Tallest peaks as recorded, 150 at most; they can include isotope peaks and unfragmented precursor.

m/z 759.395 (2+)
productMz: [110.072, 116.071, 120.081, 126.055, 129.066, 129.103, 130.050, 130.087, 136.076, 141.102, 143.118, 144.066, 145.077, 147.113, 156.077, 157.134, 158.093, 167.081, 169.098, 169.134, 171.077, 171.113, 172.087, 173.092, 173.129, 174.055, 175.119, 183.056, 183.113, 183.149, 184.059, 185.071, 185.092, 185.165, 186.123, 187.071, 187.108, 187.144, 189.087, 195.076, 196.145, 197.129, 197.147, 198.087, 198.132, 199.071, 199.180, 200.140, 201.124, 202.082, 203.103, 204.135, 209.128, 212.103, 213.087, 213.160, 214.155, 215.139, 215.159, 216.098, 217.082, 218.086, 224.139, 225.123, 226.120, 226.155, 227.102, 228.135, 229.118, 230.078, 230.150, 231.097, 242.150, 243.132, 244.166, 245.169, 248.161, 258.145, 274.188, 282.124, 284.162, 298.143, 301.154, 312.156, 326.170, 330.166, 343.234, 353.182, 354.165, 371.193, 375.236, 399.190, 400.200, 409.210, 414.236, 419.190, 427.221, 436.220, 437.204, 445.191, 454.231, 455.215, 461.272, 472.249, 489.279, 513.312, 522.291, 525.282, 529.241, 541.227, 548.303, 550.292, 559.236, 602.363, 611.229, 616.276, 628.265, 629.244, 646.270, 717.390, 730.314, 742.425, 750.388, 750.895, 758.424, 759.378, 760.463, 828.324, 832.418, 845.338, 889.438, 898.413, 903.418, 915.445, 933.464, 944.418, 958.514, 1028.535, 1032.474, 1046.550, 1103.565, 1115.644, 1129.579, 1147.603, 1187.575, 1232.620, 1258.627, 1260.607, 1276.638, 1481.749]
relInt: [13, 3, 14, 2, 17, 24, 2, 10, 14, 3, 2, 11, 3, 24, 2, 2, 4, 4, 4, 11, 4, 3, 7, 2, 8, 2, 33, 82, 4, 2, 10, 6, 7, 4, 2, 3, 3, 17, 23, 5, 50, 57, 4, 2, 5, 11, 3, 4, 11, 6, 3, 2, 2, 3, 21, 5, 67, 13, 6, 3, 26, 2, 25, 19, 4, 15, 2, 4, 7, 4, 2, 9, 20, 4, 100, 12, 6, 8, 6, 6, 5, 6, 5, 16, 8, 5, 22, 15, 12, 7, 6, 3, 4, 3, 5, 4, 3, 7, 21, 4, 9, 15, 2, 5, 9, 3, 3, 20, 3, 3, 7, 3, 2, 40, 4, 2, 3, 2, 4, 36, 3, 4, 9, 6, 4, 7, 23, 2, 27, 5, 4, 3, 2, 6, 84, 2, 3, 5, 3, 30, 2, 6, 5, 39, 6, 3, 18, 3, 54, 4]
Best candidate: QIETLTN[Deamidated]DLNTVR
Reliability: 99%
Modified residues: deamidation on N7 | Molecular formula: C63H108N18O25 | Matched intensity: 52% | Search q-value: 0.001 | Order not fixed by the main ion series: Q1-I2
Annotation: 175.119: y(1)+, 274.188: y(2)+, 375.236: y(3)+, 489.279: y(4)+, 602.363: y(5)+, 717.390: y(6)+, 832.418: y(7)+, 933.464: y(8)+, 1046.550: y(9)+, 1147.603: y(10)+, 1276.638: y(11)+, 242.150: b(2)+, 371.193: b(3)+, 158.093: y(1)-NH3+, 1028.535: y(9)-H2O+, 1129.579: y(10)-H2O+, 1258.627: y(11)-H2O+, 224.139: b(2)-H2O+, 225.123: b(2)-NH3+, 353.182: b(3)-H2O+, 354.165: b(3)-NH3+, 454.231: b(4)-H2O+, 455.215: b(4)-NH3+, 898.413: b(8)-H2O+, 214.155: a(2)+, 750.388: prec-H2O++, 173.129: internal TV-CO, 183.113: internal TV-H2O, 187.144: internal TL-CO, 189.087: internal TN[Deamidated]-CO, 197.129: internal TL-H2O, 198.087: internal NT-H2O, 199.071: internal TN[Deamidated]-H2O, 200.140: internal LN-CO, 201.124: internal TV, 203.103: internal ET-CO, 213.087: internal ET-H2O, 215.139: internal TL, 216.098: internal NT, 217.082: internal TN[Deamidated], 228.135: internal LN, 229.118: internal DL, 231.097: internal ET, 243.132: internal IE, 312.156: internal LTN[Deamidated]-H2O, 330.166: internal LTN[Deamidated], 445.191: internal LTN[Deamidated]D, 198.132: internal TL-H2O isotope, 215.159: a(2)+ isotope, 218.086: internal TN[Deamidated] isotope, 750.895: prec-H2O++ isotope

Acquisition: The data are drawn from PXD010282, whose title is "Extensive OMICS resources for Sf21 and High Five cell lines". Organisms in this study: Spodoptera frugiperda and Trichoplusia ni. Sample conditions: strain: Sf21; material: cells; extract: tryptic peptides, high pH reversed-phase prefractionated; method: MaxQuant Andromeda peak list, HCD FTMS. The proteins underwent trypsin digestion. Fragment m/z values are singly charged equivalents where a charge could be assigned, and as recorded otherwise.